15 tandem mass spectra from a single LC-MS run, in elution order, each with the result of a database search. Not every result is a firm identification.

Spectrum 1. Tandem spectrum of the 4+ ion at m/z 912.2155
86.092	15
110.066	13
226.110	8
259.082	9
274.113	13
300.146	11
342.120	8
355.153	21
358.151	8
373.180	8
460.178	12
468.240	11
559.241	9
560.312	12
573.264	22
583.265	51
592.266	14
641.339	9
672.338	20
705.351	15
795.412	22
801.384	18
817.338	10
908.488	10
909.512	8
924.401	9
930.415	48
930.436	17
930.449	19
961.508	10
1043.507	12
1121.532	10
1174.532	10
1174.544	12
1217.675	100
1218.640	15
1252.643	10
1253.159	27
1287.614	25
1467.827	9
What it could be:
1) IC(cam)VAEVEEIVPAGELDPDEIHLPGIYVQHIYK (prob. 90%)
Molecular formula: C166H257N39O51S
Calculated monoisotopic mass: 3644.8436 Da
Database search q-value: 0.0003
Observed mass: 3644.833 Da
Marked peaks:
y4 560.312
b5 573.264
y16+++ 641.339
b6 672.338
int PDEIHL 705.351
b7 801.384
b8 930.415
y16++ 961.508
b9 1043.507
y10 1217.675
y22++ 1252.643
y12 1467.827

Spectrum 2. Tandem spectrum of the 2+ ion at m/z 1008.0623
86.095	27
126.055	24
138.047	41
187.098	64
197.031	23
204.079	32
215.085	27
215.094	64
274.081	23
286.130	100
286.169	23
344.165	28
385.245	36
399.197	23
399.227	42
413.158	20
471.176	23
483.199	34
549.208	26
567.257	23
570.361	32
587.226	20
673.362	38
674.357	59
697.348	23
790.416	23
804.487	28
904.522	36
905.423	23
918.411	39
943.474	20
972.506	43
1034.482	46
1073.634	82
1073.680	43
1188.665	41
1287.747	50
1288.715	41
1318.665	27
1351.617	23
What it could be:
1) DVAILSEVDGIVSFGKPIR (prob. 90%)
Molecular formula: C91H151N23O28
Calculated monoisotopic mass: 2014.1099 Da
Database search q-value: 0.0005
Observed mass: 2014.110 Da
Marked peaks:
L/I immonium 86.095
int AILS 385.245
b4 399.227
y5 570.361
y7 804.487
y10 1073.634
y11 1188.665
y12 1287.747

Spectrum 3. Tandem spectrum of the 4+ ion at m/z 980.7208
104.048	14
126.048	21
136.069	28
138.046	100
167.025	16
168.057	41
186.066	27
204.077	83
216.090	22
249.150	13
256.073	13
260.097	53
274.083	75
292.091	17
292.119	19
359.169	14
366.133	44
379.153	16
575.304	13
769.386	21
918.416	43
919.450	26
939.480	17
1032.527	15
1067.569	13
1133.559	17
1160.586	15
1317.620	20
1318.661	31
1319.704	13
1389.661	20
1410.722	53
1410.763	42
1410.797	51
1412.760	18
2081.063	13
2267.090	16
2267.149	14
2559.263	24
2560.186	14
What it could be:
1) MQVSQYLYQNAQSIWGDC(cam)ISHPFVQGIGHGTLER (prob. 60%)
2) another sequence or form (prob. 40%)
Observed mass: 3918.854 Da
Marked peaks:
b3 359.169
y5 575.304
y7 769.386
y10 1067.569
y20++ 1133.559
y13 1410.763

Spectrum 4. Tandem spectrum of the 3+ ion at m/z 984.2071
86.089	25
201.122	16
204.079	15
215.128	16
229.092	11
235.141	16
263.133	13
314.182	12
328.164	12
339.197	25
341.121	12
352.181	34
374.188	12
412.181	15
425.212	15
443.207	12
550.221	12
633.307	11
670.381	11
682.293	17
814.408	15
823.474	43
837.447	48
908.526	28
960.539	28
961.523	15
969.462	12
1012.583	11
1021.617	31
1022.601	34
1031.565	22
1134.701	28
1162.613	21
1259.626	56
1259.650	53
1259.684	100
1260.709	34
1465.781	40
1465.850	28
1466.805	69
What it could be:
1) ALEEVRPILIESDLLPMAHSSILFTR (prob. 90%)
Molecular formula: C133H220N34O39S
Calculated monoisotopic mass: 2949.5998 Da
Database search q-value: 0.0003
Observed mass: 2949.599 Da
Marked peaks:
b4-H2O 425.212
b4 443.207
y7 823.474
b8 908.526
y8 960.539
b9 1021.617
y9 1031.565
b10 1134.701
y10 1162.613
y11 1259.650
b13 1465.781

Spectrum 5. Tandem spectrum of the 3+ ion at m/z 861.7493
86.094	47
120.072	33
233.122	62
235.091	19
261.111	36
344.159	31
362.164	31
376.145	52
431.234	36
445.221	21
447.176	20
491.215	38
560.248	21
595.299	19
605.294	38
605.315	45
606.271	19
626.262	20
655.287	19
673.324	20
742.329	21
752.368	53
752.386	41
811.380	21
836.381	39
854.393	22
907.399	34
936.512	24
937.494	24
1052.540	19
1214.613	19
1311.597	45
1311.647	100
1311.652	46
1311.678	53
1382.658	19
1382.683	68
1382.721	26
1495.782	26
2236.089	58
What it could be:
1) FSIPYTEYSIAPYDAIFSSHFK (prob. 45%)
2) FSIPYTEYSIAPYDALFSSHFK (prob. 45%)
These differ only by I and L, which have the same mass.
Observed mass: 2582.226 Da
Marked peaks under the best match:
L/I immonium 86.094
y3 431.234
int PYTE 491.215
y5 605.294
y6 752.368
y8 936.512
y10 1214.613
y11 1311.647
y12 1382.683
y13 1495.782
y19 2236.089

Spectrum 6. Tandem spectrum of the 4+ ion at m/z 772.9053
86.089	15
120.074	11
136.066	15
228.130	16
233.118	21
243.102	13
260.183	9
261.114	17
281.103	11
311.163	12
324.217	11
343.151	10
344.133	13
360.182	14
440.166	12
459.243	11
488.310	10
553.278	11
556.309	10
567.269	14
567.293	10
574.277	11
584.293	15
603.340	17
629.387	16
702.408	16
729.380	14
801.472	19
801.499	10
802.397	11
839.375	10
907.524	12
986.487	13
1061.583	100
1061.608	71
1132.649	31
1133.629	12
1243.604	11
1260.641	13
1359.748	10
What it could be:
1) GALNEVPIIYNQTSTQNIAPYVVDEVLK (prob. 90%)
Molecular formula: C139H222N34O45
Calculated monoisotopic mass: 3087.6128 Da
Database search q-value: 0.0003
Observed mass: 3087.592 Da
Marked peaks:
y4 488.310
a6 556.309
b6-NH3 567.269
b6 584.293
y5 603.340
y6 702.408
y7 801.472
b9 907.524
y9 1061.583
y12 1359.748

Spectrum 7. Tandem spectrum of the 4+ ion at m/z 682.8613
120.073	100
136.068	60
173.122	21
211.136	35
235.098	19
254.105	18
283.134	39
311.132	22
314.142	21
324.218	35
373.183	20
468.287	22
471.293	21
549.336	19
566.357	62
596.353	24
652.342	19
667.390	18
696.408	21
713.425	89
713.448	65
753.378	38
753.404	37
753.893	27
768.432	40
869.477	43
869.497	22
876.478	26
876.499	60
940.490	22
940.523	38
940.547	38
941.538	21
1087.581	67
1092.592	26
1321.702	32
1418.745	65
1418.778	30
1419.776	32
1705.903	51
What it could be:
1) NKPLIFYFSISPSFFATTAQHLAK (prob. 99%)
Molecular formula: C132H194N30O33
Calculated monoisotopic mass: 2727.4425 Da
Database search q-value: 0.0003
Observed mass: 2727.416 Da
Marked peaks:
y4 468.287
int PLIF 471.293
b5-NH3 549.336
b5 566.357
y5 596.353
y12-H2O++ 652.342
y6 667.390
b6-NH3 696.408
b6 713.425
y14++ 753.378
y7 768.432
y8 869.477
b7 876.499
y9 940.523
y10 1087.581
b9-H2O 1092.592
y12 1321.702
y13 1418.745
y16 1705.903

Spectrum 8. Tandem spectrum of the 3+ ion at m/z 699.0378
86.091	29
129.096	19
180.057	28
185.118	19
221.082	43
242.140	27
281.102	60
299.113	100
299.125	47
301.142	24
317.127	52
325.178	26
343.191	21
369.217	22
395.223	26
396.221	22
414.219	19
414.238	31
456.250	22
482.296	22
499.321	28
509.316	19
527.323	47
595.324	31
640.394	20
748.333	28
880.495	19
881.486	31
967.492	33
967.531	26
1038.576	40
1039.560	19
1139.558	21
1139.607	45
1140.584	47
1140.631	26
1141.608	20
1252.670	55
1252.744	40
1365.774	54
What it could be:
1) IEQEKQNIREHLETSLK (prob. 60%)
2) QDFIPIIALTESYLC(cam)RR (prob. 5%)
3) another sequence or form (prob. 35%)
More than one sequence is compatible with the scan.
Observed mass: 2094.092 Da
Marked peaks under the best match:
y7++ 414.238
b9 1139.607

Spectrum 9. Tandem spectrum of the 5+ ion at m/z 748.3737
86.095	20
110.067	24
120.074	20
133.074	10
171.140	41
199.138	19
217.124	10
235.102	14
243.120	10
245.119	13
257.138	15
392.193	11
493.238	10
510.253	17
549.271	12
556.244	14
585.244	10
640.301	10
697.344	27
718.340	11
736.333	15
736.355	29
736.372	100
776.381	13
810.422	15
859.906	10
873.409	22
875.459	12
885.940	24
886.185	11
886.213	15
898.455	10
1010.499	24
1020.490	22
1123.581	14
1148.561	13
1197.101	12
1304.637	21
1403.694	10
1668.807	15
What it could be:
1) VVGFGANHLIEAIELKDHPFFVGVQFHPEFTSR (prob. 60%)
2) another sequence or form (prob. 40%)
Observed mass: 3736.832 Da
Marked peaks:
L/I immonium 86.095
int PFF 392.193
y4-NH3 493.238
y6-H2O 718.340
y6 736.355
y7 873.409
y8 1020.490
y9 1148.561
y11 1304.637
y12 1403.694

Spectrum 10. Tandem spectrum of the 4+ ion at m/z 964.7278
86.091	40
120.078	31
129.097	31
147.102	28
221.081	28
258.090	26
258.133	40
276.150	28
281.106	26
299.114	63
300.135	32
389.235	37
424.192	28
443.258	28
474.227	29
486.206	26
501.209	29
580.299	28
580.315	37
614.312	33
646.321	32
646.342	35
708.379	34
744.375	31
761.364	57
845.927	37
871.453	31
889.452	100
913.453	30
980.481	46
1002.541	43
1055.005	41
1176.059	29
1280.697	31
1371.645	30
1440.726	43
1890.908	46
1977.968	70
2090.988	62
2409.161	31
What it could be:
1) KGVSAHQITTGEAC(cam)HLEASMIEGAFDLLKDEGALEK (prob. 90%)
Molecular formula: C165H267N45O57S2
Calculated monoisotopic mass: 3854.8819 Da
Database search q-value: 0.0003
Observed mass: 3854.882 Da
Marked peaks:
F immonium 120.078
y3 389.235
int SAHQ 424.192
b5 443.258
b6 580.315
y6 646.342
b7 708.379
y7 761.364
b16++ 845.927
y8-H2O 871.453
y8 889.452
b19-H2O++ 980.481
y9 1002.541
b20++ 1055.005
b22++ 1176.059
b18 1890.908
b19 1977.968
b20-H2O 2090.988

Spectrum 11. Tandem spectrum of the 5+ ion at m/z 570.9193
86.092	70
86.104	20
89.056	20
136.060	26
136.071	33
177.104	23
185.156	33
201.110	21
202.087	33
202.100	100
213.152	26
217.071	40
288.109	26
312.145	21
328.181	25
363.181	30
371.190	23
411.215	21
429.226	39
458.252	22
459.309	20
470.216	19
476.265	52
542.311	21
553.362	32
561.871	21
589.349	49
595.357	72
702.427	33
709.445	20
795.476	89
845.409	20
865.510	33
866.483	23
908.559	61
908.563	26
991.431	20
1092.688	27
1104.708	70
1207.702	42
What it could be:
1) VLDTIYQNKPAVSITDALLSLHALVR (prob. 90%)
Molecular formula: C129H216N34O38
Calculated monoisotopic mass: 2849.6015 Da
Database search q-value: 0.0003
Observed mass: 2849.560 Da
Marked peaks:
b3 328.181
b4-H2O 411.215
b4 429.226
b5 542.311
y5 595.357
y13-H2O++ 702.427
y7 795.476
y8 908.563
y10 1092.688
y11 1207.702

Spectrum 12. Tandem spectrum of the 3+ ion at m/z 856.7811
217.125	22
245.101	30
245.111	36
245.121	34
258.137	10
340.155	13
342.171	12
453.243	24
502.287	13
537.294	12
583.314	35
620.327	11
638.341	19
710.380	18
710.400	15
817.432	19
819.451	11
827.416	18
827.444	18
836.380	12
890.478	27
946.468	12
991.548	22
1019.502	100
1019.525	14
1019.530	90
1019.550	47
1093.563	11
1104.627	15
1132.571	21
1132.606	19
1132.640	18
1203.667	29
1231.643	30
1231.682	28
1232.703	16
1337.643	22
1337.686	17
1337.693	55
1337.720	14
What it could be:
1) LRESGIYAEIVPFFESVENIQK (prob. 90%)
Molecular formula: C118H182N28O36
Calculated monoisotopic mass: 2567.3272 Da
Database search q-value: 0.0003
Observed mass: 2567.321 Da
Marked peaks:
y12-NH3++ 710.380
b7 819.451
b8 890.478
b9 1019.525
y9 1093.563
b10 1132.606
b11 1231.682
y11 1337.686

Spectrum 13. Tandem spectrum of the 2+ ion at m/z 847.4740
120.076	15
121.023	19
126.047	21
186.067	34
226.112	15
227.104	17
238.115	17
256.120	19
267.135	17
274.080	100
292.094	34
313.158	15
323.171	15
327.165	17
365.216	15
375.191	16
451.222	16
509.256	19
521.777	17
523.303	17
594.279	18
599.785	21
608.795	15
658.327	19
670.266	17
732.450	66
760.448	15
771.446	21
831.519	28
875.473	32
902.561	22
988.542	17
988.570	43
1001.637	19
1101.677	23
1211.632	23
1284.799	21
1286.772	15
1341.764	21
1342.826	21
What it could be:
1) FFLNALLDLNTTLAK (prob. 60%)
2) another sequence or form (prob. 40%)
Observed mass: 1692.933 Da
Marked peaks:
y7 760.448
y8 875.473
y9 988.570

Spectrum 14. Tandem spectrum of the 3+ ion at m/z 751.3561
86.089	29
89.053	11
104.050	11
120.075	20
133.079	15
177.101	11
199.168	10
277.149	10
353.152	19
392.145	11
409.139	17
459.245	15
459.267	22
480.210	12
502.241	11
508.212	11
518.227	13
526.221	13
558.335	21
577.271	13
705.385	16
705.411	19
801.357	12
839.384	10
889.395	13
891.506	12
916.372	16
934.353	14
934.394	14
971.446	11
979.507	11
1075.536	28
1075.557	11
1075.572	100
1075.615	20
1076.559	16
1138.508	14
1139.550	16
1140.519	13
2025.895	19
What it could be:
1) (pyro)-QNNSVFEDM(ox)IPSWFVGVAGR (prob. 90%)
Molecular formula: C101H146N26O31S
Calculated monoisotopic mass: 2251.0368 Da
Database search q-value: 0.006
Observed mass: 2251.046 Da
Marked peaks:
M immonium 104.050
int FED 392.145
b4-H2O 409.139
y5 459.267
b5-H2O 508.212
b5 526.221
y6 558.335
y7 705.411
y10 1075.572

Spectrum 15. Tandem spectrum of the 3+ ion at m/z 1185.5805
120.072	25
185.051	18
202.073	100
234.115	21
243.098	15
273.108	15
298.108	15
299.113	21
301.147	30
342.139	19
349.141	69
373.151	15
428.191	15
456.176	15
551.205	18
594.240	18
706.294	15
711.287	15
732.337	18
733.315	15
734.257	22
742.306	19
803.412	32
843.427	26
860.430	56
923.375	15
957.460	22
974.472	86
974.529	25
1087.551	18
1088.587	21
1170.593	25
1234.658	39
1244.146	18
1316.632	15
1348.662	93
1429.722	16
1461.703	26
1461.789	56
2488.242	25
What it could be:
1) SNFFNSASNVFTYGAGSDLLLNFINGGSDKNRK (prob. 60%)
2) another sequence or form (prob. 40%)
Observed mass: 3553.720 Da
Marked peaks:
y8-H2O 843.427
y18++ 974.529
y10 1088.587
y22++ 1170.593
y23++ 1244.146
y27++ 1429.722

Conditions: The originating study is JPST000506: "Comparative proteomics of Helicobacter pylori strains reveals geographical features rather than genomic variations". Conditions of this sample: organism: Helicobacter pylori. The proteins had been digested by trypsin.